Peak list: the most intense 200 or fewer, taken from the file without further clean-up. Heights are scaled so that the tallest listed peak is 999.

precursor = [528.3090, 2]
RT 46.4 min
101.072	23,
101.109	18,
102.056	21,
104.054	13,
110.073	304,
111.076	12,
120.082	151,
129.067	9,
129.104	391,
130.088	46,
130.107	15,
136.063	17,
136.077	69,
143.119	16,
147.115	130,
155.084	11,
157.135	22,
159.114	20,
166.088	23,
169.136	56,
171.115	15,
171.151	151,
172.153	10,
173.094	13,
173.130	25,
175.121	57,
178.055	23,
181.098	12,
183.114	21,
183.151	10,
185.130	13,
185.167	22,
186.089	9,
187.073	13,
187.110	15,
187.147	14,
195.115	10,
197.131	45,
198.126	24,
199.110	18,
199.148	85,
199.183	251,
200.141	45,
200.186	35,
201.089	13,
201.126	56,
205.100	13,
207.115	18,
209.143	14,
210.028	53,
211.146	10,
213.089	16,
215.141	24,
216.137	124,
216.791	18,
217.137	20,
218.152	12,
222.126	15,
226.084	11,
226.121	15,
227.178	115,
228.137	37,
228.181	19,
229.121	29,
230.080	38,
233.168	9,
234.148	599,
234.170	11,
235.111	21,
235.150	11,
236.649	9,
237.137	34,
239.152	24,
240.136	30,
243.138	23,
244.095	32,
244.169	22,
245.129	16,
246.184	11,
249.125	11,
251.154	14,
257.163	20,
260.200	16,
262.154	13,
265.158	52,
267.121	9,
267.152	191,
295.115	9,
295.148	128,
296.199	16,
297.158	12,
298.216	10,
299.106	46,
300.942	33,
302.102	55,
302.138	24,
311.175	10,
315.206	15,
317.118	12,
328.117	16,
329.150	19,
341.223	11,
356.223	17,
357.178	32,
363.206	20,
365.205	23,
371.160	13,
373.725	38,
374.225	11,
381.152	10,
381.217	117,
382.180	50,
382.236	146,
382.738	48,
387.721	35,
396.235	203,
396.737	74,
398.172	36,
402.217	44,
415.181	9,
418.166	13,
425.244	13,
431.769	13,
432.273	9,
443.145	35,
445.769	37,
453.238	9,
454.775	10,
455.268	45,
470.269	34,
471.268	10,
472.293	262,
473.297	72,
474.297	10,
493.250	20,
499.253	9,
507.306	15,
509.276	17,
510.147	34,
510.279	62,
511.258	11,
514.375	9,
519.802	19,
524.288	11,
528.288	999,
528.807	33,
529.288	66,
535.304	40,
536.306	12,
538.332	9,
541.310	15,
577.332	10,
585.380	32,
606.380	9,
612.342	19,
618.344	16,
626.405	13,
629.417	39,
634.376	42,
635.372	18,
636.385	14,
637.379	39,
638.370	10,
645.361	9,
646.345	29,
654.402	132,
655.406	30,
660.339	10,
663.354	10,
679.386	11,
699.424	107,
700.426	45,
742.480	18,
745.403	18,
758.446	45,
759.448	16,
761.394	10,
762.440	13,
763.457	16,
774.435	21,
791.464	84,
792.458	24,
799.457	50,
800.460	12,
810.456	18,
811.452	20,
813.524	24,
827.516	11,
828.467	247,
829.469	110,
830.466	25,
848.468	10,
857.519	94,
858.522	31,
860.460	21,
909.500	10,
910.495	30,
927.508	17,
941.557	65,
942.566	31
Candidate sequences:
1. KQGLNLHVF (0.98)
Molecular formula: C49H78N14O12; Intensity explained: 17%; Neutral mass: 1054.603 Da; Residues the ladder does not order: G3-N5
Interpreted peaks:
101.072	immonium Q
101.109	a1+
110.073	immonium H
111.076	immonium H isotope
120.082	immonium F
166.088	y1+
239.152	b2-H2O+
240.136	b2-NH3+
257.163	b2+
262.154	b5-H2O++
265.158	y2+
297.158	b3-NH3+
341.223	int(LNL)
363.206	y6-NH3++
387.721	b7-NH3++
396.235	b7++
396.737	b7++ isotope
402.217	y3+
445.769	b8++
519.802	p-NH3++
524.288	b5-NH3+
541.310	b5+
626.405	a6+
636.385	b6-H2O+
637.379	b6-NH3+
654.402	b6+
655.406	b6+ isotope
774.435	b7-NH3+
791.464	b7+
799.457	y7+
800.460	y7+ isotope
910.495	y8-NH3+
927.508	y8+

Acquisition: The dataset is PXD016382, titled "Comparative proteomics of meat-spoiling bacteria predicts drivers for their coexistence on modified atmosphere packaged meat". Sample details: material: bacterial cells; medium: meat simulation medium; time: exponential growth phase. enzyme=trypsin. Peptides were fragmented with HCD and the spectra were recorded on Q Exactive HF-X.